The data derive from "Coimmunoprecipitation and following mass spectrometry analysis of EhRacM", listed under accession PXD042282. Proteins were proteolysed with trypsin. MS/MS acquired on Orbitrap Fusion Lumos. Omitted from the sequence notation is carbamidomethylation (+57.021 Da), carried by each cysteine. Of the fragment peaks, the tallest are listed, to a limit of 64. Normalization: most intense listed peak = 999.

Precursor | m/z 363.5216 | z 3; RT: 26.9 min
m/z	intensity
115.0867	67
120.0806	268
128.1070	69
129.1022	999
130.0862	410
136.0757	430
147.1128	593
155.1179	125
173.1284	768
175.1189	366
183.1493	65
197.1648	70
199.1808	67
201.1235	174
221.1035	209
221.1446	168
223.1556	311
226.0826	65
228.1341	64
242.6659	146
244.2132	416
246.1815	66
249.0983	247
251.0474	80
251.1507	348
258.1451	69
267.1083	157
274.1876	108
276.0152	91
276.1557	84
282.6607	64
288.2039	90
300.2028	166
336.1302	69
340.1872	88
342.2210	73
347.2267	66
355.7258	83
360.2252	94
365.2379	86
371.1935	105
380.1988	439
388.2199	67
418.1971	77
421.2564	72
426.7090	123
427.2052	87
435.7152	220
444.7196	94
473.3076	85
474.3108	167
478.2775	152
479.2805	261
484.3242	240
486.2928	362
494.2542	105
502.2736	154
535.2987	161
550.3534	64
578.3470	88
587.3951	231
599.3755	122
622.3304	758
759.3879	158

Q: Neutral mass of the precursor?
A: 1087.543 Da [(m/z − 1.00728) × 3].

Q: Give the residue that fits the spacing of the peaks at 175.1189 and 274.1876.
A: The interval measures 99.0687 and matches valine (V), residue mass 99.0684.

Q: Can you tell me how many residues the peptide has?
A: It contains 9 residues.

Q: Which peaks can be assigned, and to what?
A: 175.1189 [y1 +R]; 274.1876 [y2 +V]; 421.2564 [y3 +F]; 535.2987 [y4 +N]; 622.3304 [y5 +S]; 759.3879 [y6 +H]; 380.1988 [y6(2+)]; 444.7196 [y7(2+) +E]; 494.2542 [y8(2+) +V]; 201.1235 [b2 +TV]; 371.1935 [y6-H2O(2+)]; 435.7152 [y7-H2O(2+)]; 173.1284 [a2]; 120.0806 [F immonium]

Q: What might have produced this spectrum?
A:
* TVEHSNFVR | 0.99

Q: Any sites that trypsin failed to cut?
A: Count: 0.